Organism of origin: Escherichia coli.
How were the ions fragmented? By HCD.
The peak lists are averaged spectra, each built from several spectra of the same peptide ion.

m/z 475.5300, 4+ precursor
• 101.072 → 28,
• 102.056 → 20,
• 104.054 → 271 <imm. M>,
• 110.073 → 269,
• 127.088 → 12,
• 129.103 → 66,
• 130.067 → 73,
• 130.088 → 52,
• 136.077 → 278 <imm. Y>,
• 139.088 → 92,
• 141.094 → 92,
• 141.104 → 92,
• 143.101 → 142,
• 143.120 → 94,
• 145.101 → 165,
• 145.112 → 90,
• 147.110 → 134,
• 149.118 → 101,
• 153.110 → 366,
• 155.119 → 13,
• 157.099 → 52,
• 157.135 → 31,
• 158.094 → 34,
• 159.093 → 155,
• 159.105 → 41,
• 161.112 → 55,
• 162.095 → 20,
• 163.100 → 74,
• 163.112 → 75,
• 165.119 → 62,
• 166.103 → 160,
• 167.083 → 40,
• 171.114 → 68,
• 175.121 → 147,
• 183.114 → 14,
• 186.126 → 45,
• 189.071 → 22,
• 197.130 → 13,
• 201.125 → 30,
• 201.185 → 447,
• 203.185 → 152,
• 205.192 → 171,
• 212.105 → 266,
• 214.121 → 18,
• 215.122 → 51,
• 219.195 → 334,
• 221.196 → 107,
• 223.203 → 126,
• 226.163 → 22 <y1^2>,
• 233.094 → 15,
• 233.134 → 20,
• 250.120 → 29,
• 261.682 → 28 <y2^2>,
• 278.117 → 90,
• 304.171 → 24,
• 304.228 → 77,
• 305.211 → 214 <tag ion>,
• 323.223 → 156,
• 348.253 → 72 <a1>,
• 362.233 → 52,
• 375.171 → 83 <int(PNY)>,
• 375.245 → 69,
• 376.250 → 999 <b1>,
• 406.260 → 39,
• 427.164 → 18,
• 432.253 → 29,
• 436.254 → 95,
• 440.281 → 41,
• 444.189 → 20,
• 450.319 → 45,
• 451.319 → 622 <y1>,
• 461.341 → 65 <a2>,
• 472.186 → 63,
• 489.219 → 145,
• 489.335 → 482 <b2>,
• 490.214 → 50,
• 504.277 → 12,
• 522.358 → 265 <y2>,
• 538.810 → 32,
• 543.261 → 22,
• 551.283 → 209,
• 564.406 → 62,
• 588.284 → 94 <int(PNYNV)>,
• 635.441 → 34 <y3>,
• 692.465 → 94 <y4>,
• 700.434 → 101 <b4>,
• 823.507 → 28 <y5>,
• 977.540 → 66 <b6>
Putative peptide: (+304.21)-AIPNYNVMGLAK(+304.21) (confident, 99%)
Elemental formula: C72[13C]14H143N21[15N]2O22S | Intensity explained: 38% | Cleavages seen: 9 of 11